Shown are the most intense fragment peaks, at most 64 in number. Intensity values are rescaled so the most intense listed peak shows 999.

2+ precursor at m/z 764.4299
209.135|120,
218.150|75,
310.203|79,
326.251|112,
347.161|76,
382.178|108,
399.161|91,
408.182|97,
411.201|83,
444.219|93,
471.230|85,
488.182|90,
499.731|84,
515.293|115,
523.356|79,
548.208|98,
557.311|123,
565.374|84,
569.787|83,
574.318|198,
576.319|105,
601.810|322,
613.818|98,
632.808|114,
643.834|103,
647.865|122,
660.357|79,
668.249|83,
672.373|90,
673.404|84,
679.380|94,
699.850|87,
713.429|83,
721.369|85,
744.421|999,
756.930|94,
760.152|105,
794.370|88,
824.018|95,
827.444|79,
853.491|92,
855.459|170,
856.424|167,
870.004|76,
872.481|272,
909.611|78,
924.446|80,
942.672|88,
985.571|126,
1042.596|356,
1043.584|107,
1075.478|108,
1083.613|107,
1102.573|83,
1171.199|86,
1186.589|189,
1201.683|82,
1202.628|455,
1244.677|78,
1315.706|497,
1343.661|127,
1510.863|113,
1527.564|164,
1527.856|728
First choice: VLLC[+57.0215]GLQGLGAEVAK (very strong, 99%)
Modified residues: carbamidomethylation on C4; Monoisotopic mass: 1526.8490 Da; Cleavages seen: 8 of 14; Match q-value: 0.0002; Neutral mass: 1526.845 Da; Order not fixed by the main ion series: V1-L2, G8-L9, G10-V13, A14-K15
Marked peaks:
209.135|120 "?",
218.150|75 "y2",
310.203|79 "?",
326.251|112 "?",
347.161|76 "?",
382.178|108 "?",
399.161|91 "?",
408.182|97 "?",
411.201|83 "?",
444.219|93 "?",
471.230|85 "?",
488.182|90 "?",
499.731|84 "?",
515.293|115 "?",
523.356|79 "?",
548.208|98 "?",
557.311|123 "?",
565.374|84 "?",
569.787|83 "?",
574.318|198 "y6",
576.319|105 "?",
601.810|322 "y12^2+",
613.818|98 "?",
632.808|114 "?",
643.834|103 "?",
647.865|122 "?",
660.357|79 "?",
668.249|83 "?",
672.373|90 "?",
673.404|84 "?",
679.380|94 "?",
699.850|87 "?",
713.429|83 "?",
721.369|85 "?",
744.421|999 "y8",
756.930|94 "?",
760.152|105 "?",
794.370|88 "?",
824.018|95 "?",
827.444|79 "?",
853.491|92 "?",
855.459|170 "y9-NH3",
856.424|167 "?",
870.004|76 "?",
872.481|272 "y9",
909.611|78 "?",
924.446|80 "?",
942.672|88 "?",
985.571|126 "y10",
1042.596|356 "y11",
1043.584|107 "?",
1075.478|108 "?",
1083.613|107 "?",
1102.573|83 "?",
1171.199|86 "?",
1186.589|189 "?",
1201.683|82 "?",
1202.628|455 "y12",
1244.677|78 "?",
1315.706|497 "y13",
1343.661|127 "?",
1510.863|113 "?",
1527.564|164 "?",
1527.856|728 "prec"

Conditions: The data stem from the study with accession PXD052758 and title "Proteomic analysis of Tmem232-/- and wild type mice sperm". This sample is of Mus musculus origin. Recorded for this sample: material: sperm from caudal epididymis; time: 8 weeks old; multiplexed genotypes: Tmem232 knockout and wild type. Digestion was done with trypsin. Tandem mass spectra were obtained on timsTOF Pro. Fragment m/z values are singly charged equivalents where a charge could be assigned, and as recorded otherwise.